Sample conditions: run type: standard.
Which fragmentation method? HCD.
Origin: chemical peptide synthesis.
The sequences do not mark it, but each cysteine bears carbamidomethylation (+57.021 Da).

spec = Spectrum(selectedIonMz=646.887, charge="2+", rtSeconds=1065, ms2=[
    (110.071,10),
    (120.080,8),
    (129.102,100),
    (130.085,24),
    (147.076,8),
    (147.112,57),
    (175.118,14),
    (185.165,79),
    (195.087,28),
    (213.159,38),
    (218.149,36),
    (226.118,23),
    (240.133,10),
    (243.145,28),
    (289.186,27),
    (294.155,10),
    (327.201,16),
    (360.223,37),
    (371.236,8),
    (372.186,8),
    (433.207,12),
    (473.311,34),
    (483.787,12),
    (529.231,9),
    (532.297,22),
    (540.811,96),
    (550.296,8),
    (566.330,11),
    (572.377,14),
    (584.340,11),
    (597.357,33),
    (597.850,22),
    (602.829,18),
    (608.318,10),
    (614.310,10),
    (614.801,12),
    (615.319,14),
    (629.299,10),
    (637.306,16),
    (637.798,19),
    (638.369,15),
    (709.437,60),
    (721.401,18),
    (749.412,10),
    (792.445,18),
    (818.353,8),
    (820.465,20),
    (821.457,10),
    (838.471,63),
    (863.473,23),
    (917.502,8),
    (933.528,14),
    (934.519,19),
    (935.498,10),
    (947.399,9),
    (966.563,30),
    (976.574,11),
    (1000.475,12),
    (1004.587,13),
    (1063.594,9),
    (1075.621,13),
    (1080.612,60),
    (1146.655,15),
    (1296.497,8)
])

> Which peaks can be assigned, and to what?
[(129.102, "y1-H2O"), (540.811, "y10(2+)"), (185.165, "a2"), (838.471, "y8"), (1080.612, "y10"), (709.437, "y7"), (147.112, "y1"), (213.159, "b2"), (360.223, "y4"), (218.149, "y2"), (473.311, "y5"), (597.357, "y11(2+)"), (966.563, "y9"), (243.145, "int(NK)"), (289.186, "y3"), (130.085, "y1-NH3"), (532.297, "y10-NH3(2+)"), (820.465, "b7"), (721.401, "b6"), (327.201, "b3"), (638.369, "precursor-NH3(2+)"), (1146.655, "b11"), (572.377, "y6"), (1075.621, "b10"), (1004.587, "b9"), (483.787, "y9(2+)"), (566.330, "b5-H2O"), (584.340, "b5"), (821.457, "y8-NH3"), (110.071, "imm. H"), (1063.594, "y10-NH3"), (372.186, "int(NKE)")]

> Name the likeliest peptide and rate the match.
  VINKEHVLAAAK (99%)